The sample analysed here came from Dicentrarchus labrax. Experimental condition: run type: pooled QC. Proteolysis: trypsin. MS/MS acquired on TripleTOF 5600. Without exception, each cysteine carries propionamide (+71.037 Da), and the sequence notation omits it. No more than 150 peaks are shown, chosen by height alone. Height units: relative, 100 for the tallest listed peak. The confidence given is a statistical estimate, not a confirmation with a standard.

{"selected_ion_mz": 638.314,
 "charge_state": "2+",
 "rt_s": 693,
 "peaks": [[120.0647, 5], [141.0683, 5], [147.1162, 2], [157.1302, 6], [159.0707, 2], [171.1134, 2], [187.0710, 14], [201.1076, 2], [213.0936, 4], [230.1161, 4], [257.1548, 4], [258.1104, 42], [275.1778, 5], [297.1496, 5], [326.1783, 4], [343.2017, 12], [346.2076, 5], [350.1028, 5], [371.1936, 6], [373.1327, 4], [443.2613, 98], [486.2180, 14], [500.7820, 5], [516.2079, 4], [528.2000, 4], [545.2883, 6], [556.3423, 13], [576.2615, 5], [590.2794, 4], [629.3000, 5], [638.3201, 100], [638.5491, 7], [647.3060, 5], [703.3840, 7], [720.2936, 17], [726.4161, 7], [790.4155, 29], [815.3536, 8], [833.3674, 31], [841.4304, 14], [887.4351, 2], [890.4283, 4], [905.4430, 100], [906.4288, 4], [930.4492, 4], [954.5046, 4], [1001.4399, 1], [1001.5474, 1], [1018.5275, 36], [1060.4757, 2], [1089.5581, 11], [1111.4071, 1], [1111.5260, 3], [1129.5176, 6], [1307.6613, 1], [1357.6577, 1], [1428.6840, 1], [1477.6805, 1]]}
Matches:
1) GEAIDSM[Oxidation]IPAQK (0.99)
Formula: C53H90N14O20S
Calculated monoisotopic mass: 1274.6177 Da
Backbone bonds with an ion: 9 of 11
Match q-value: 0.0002
Order not shown by the fragments: G1-E2, A10-Q11
Peak assignments:
| m/z | ion |
|---|---|
| 187.0710 | b2 |
| 230.1161 | a3 |
| 258.1104 | b3 |
| 346.2076 | y3 |
| 350.1028 | int DSM[Oxidation] |
| 371.1936 | b4 |
| 443.2613 | y4 |
| 486.2180 | b5 |
| 545.2883 | y10²⁺ |
| 556.3423 | y5 |
| 629.3000 | p-H2O²⁺ |
| 638.3201 | p²⁺ |
| 703.3840 | y6 |
| 720.2936 | b7 |
| 726.4161 | y7-CH4SO |
| 790.4155 | y7 |
| 815.3536 | b8-H2O |
| 833.3674 | b8 |
| 887.4351 | y8-H2O |
| 905.4430 | y8 |
| 1018.5275 | y9 |
| 1089.5581 | y10 |
| 1111.5260 | b11-H2O |
| 1129.5176 | b11 |